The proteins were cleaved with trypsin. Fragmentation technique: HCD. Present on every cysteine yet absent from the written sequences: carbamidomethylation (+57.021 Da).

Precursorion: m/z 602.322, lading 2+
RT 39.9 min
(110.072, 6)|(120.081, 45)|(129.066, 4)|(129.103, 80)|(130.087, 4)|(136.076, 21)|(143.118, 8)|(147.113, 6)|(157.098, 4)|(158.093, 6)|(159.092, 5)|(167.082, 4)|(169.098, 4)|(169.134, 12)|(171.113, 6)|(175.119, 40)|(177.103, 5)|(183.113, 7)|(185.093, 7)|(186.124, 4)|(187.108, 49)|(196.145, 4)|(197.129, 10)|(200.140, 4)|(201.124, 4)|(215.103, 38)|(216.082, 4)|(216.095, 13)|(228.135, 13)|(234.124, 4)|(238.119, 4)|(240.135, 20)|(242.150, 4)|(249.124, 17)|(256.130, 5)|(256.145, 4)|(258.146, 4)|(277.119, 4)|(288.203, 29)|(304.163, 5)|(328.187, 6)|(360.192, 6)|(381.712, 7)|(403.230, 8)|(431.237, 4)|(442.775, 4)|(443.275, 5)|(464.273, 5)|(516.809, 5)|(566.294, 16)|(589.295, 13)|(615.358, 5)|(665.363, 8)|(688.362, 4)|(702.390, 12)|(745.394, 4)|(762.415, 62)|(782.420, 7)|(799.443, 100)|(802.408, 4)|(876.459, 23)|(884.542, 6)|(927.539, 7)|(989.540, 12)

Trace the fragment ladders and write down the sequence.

The precursor has m/z 602.322 and charge 2+, which gives a neutral mass of 1202.629 Da.

The y ions, taken from the C-terminus, build up from water plus a proton (19.018):
y1 175.119: +156.101 = R
y2 304.163: +129.044 = E
y3 403.230: +99.067 = V
y4 566.294: +163.064 = Y
y5 665.363: +99.069 = V
y6 762.415: +97.052 = P
y7 876.459: +114.044 = N
y8 989.540: +113.081 = L/I
Mass difference, last y ion to MH+: 214.10 = a gap that fits D + V (order open)

In the b series, reading runs from the N-terminus and begins at a proton (1.007):
b2 215.103: +214.096 = a gap that fits D + V (order open)
b3 328.187: +113.084 = L/I

Partial sequence: [gap 214.096]LNPVYVER. L = Leu or Ile.

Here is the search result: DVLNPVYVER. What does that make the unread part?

Gap 214.096 -> DV (214.095)
Calculated mass 1202.630 Da; observed 1202.629 Da.

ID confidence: firm
Labelled peaks:
immonium Y	136.076
y1-17	158.093
y1	175.119
a2	187.108
b2	215.103
y2	304.163
b3	328.187
PVY internal	360.192
y6(2+)	381.712
y3	403.230
y4	566.294
y5	665.363
y6-17	745.394
y6	762.415
y7	876.459
y8	989.540